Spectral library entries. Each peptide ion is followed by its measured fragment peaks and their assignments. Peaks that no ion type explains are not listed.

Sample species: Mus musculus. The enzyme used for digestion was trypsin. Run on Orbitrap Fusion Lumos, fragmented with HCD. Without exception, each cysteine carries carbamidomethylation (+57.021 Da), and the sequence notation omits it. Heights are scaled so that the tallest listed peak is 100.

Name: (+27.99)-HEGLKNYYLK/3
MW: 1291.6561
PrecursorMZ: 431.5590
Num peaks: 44
129.1019 100 y1-H2O
130.0860 35 y1-NH3
136.0754 58 immonium Y
138.0659 5 a1
147.1125 38 y1
166.0608 36 b1
242.1858 6 y2-H2O
249.1593 8 int(YL-CO)
250.1181 14 int(NY-CO)
260.1965 27 y2
267.1085 14 a2
277.0930 4 b2-H2O
277.1550 3 int(YL)
278.1134 10 int(NY)
295.1031 24 b2
299.1386 13 int(YY-CO)
324.1299 6 a3
327.1335 12 int(YY)
334.1139 8 b3-H2O
345.1718 5 b6-H2O 2+
345.6645 8 b6-NH3 2+
352.1247 68 b3
414.7337 4 y6 2+
423.2597 21 y3
425.5556 4 prec-H2O 3+
426.7026 4 b7-H2O 2+
427.1955 7 b7-NH3 2+
435.7079 5 b7 2+
437.2138 22 a4
441.1764 17 int(NYY)
447.1964 5 b4-H2O
465.2086 18 b4
564.3066 4 y9 2+
575.2933 6 b5-H2O
586.3229 23 y4
593.3028 5 b5
683.3398 4 y5-NH3
689.3382 5 b6-H2O
690.3225 4 b6-NH3
700.3661 25 y5
828.4574 3 y6
853.3890 3 b7-NH3
870.4089 6 b7
1016.4537 3 b8-NH3
P(correct): 90%